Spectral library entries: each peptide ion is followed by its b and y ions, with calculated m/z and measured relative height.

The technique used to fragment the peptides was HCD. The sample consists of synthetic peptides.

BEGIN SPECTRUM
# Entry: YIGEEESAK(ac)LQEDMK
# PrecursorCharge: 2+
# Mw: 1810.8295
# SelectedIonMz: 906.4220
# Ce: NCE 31
mz intensity assignment
1535.689 999 y13
763.365 849 y6
1091.540 789 y9
933.471 579 y7
1220.583 579 y10
277.155 480 b2
650.281 470 y5
522.223 400 y4
1004.508 400 y8
1349.625 400 y11
334.176 340 b3
278.153 330 y2
393.180 310 y3
147.113 100 y1
463.219 80 b4
END SPECTRUM

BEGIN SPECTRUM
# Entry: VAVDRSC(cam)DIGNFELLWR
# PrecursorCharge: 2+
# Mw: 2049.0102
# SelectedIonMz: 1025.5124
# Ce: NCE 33
mz intensity assignment
903.399 999 b8
1147.626 909 y9
175.119 819 y1
833.412 639 y13^2+
1016.483 519 b9
1034.542 500 y8
587.366 400 y4
1463.658 330 b13
1509.715 300 y12
171.113 250 b2
361.198 200 y2
732.333 190 b13^2+
667.812 170 b12^2+
1187.547 160 b11
1334.616 150 b12
1689.827 150 b15
541.309 140 b5
END SPECTRUM

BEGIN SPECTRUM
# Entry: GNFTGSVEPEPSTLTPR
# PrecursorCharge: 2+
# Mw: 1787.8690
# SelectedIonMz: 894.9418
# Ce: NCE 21
mz intensity assignment
997.531 999 y9
1126.574 559 y10
792.352 220 b8
771.436 190 y7
1369.696 150 y13
1225.642 140 y11
272.172 110 y2
735.875 110 y14^2+
373.219 100 y3
663.310 100 b7
1312.674 80 y12
420.188 70 b4
1018.448 70 b10
809.410 60 y15^2+
564.241 50 b6
1517.712 50 b15
319.140 40 b3
1416.664 40 b14
477.209 30 b5
1470.743 30 y14
172.072 20 b2
486.303 20 y4
587.351 20 y5
900.479 20 y8
685.352 10 y13^2+
END SPECTRUM

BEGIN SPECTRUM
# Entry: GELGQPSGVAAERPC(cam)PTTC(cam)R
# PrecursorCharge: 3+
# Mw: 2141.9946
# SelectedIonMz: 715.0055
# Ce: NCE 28
mz intensity assignment
829.891 999 y15^2+
922.431 150 y17^2+
187.071 50 b2
485.235 50 b5
300.155 40 b3
659.803 40 y11^2+
893.920 40 y16^2+
357.177 30 b4
709.337 30 y12^2+
737.848 30 y13^2+
781.364 30 y14^2+
978.973 20 y18^2+
624.285 10 y10^2+
END SPECTRUM

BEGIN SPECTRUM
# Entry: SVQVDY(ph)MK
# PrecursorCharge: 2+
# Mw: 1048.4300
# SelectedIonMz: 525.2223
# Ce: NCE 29
mz intensity assignment
735.278 999 y5
636.210 869 y4
187.108 490 b2
315.166 280 b3
521.183 250 y3
863.337 190 y6
278.153 180 y2
432.172 110 y6^2+
147.113 100 y1
481.706 30 y7^2+
318.609 20 y4^2+
368.143 20 y5^2+
414.235 20 b4
END SPECTRUM

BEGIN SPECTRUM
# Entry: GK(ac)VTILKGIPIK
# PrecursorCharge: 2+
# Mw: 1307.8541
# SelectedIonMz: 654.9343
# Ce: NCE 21
mz intensity assignment
952.619 999 b9
654.419 959 b6
357.250 949 y3
982.666 679 y9
228.134 500 b2
1081.734 410 y10
768.534 390 y7
327.203 350 b3
541.371 320 y10^2+
527.355 310 y5
1162.756 280 b11
147.113 230 y1
525.340 140 b10^2+
881.618 130 y8
491.837 120 y9^2+
839.535 120 b8
428.250 50 b4
470.334 50 y4
END SPECTRUM

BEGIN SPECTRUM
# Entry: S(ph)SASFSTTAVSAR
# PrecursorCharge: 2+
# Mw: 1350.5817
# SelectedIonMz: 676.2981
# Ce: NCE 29
mz intensity assignment
1026.521 999 y10
792.421 909 y8
939.489 490 y9
705.389 310 y7
326.075 230 b3
333.188 200 y3
604.341 200 y6
503.294 140 y5
432.257 130 y4
255.038 80 b2
413.107 60 b4
175.119 50 y1
1097.559 50 y11
246.156 40 y2
513.764 10 y10^2+
END SPECTRUM

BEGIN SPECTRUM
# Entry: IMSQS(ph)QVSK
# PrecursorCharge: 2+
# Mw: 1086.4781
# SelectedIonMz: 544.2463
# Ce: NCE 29
mz intensity assignment
843.361 999 y7
245.132 350 b2
234.145 280 y2
974.401 270 y8
147.113 170 y1
461.272 130 y4
487.704 100 y8^2+
628.270 80 y5
END SPECTRUM

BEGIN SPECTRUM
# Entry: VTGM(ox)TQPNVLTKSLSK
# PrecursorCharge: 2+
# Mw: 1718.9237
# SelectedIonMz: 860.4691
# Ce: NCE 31
mz intensity assignment
1086.652 999 y10
663.404 162 y6
234.145 137 y2
776.488 137 y7
810.935 137 y15^2+
434.261 125 y4
760.411 125 y14^2+
405.180 100 b4
562.356 100 y5
634.286 100 b6
1214.710 75 y11
1315.758 75 y12
147.113 62 y1
201.123 62 b2
258.145 62 b3
347.229 50 y3
875.556 37 y8
658.383 25 y12^2+
787.416 25 b15^2+
989.599 25 y9
543.830 12 y10^2+
731.900 12 y13^2+
END SPECTRUM